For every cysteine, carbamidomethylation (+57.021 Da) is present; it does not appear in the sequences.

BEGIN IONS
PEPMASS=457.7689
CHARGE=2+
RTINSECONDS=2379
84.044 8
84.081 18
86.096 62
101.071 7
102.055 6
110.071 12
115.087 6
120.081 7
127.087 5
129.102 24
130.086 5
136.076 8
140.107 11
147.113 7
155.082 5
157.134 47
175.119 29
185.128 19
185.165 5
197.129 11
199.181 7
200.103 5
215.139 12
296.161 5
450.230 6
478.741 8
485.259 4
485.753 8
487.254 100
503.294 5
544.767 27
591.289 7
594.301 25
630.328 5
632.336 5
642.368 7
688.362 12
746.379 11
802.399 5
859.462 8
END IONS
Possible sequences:
* LLAEK[Propionyl]ER, less likely
Measured neutral mass: 913.523 Da
Interpreted peaks: 84.044 = imm E-18, 86.096 = imm L/I, 102.055 = imm E, 175.119 = y1, 199.181 = a2, 688.362 = y5

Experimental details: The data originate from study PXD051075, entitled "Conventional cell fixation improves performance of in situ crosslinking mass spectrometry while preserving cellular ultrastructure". Species in the dataset: Escherichia coli and Homo sapiens. Experimental condition: strain: A549; material: cells; treatment: no fixation; dose: 1 mM labeling reagent; time: 30 min labeling; medium: Ham's F-12K with 10% FBS. Peptides were produced with trypsin as the protease. Data were collected with HCD fragmentation on Orbitrap Eclipse.